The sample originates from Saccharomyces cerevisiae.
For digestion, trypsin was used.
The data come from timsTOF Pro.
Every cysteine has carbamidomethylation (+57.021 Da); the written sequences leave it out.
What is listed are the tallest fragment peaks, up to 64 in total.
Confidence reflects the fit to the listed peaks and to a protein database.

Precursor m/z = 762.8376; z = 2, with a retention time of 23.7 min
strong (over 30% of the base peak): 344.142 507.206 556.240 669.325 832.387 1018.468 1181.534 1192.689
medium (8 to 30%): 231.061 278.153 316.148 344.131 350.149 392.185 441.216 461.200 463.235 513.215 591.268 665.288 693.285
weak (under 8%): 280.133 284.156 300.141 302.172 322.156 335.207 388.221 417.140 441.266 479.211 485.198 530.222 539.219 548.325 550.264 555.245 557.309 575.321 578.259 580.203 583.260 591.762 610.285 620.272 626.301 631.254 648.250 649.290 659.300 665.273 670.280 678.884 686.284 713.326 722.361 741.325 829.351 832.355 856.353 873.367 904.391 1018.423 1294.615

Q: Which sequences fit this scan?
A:
* DDIYWYLDYMK - 99%

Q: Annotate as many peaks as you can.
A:
231.061,b2
278.153,y2
316.148,a3
322.156,int YW-CO
344.142,b3
350.149,int YW
441.216,y3
463.235,int IYW
479.211,a4
507.206,b4
513.215,int YWY
539.219,y4-NH3
555.245,int YLDY
556.240,y4
578.259,int DIYW
591.268,y8 2+
665.288,a5
669.325,y5
693.285,b5
832.387,y6
856.353,b6
1018.468,y7
1181.534,y8
1294.615,y9

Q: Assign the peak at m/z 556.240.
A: The annotation at m/z 556.240 is y4, which stands for the last 4 residues (DYMK), charge 1+.

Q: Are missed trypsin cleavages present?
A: No, none.

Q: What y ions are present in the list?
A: y2, y3, y4, y5, y6, y7, y8 and y9.

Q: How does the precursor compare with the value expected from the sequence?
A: Theory gives m/z 762.8394; the error is then -2.4 ppm.